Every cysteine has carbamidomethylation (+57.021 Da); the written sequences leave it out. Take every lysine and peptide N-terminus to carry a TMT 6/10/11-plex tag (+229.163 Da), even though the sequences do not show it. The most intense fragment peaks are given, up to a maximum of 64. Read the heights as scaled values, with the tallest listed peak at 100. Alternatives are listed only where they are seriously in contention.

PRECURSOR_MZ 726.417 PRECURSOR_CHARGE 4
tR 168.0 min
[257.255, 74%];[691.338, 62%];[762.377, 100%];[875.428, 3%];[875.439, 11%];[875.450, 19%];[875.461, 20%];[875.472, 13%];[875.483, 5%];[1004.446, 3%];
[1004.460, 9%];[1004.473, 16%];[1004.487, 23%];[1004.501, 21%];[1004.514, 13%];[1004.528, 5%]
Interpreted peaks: 691.338 y6; 762.377 y7; 875.461 y8; 1004.501 y9
Best candidate: KKLEQDINELEIALDSSNR [0.60]
Observed mass: 2901.639 Da

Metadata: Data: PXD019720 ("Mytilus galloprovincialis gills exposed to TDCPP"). Source species: Mytilus galloprovincialis. Sample conditions: run type: fraction series; material: gills; mixed conditions: control, solvent control (acetone) and TDCPP 10 µg/L at 7 and 28 days; extract: high pH reversed-phase peptide fraction; fraction: fraction 5. Proteins were proteolysed with trypsin. Mass spectrometer: LTQ Orbitrap Elite.